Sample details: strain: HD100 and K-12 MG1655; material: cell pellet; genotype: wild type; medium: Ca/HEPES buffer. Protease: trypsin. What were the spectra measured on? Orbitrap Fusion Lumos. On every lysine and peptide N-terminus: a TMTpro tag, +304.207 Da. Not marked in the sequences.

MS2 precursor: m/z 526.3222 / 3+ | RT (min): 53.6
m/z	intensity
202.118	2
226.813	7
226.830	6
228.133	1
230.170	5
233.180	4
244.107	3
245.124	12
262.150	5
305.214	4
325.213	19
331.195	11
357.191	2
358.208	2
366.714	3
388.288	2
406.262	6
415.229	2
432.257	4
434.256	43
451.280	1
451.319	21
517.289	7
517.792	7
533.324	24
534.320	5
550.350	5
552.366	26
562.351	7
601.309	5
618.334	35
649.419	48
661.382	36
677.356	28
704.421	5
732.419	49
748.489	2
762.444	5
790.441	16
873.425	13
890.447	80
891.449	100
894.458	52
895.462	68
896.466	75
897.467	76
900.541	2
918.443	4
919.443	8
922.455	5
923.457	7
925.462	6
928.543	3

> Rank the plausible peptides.
EVQAPVPTK (confident)

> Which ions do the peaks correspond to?
m/z 451.319: y1
m/z 552.366: y2
m/z 649.419: y3
m/z 325.213: y3 2+
m/z 748.489: y4
m/z 434.256: b1
m/z 533.324: b2
m/z 661.382: b3
m/z 732.419: b4
m/z 928.543: b6
m/z 406.262: a1
m/z 704.421: a4
m/z 900.541: a6
m/z 305.214: intact tag